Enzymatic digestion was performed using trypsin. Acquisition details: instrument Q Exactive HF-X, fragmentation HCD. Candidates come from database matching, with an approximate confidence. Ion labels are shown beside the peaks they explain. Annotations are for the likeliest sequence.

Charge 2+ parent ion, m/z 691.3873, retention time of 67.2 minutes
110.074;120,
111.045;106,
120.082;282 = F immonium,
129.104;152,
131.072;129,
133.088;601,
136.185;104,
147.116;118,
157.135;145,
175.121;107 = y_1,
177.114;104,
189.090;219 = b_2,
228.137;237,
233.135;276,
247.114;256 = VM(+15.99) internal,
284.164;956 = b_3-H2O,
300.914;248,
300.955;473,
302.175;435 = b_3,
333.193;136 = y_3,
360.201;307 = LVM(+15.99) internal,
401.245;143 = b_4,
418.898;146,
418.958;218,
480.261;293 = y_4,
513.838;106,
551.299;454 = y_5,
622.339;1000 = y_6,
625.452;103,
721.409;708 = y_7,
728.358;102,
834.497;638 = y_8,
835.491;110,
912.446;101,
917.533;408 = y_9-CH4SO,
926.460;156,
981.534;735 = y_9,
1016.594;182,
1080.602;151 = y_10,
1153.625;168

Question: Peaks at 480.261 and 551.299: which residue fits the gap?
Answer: The step is 71.038; alanine (A) has residue mass 71.037 and matches it.

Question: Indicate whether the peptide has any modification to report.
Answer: Yes. Mods: oxidation on M5.

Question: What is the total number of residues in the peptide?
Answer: Its length is 13 residues.

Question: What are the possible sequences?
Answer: STLVM(+15.99)LVAAFTGR [very high, 99%]

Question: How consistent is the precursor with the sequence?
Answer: The calculated m/z is 691.3790, so the error is +12.0 ppm.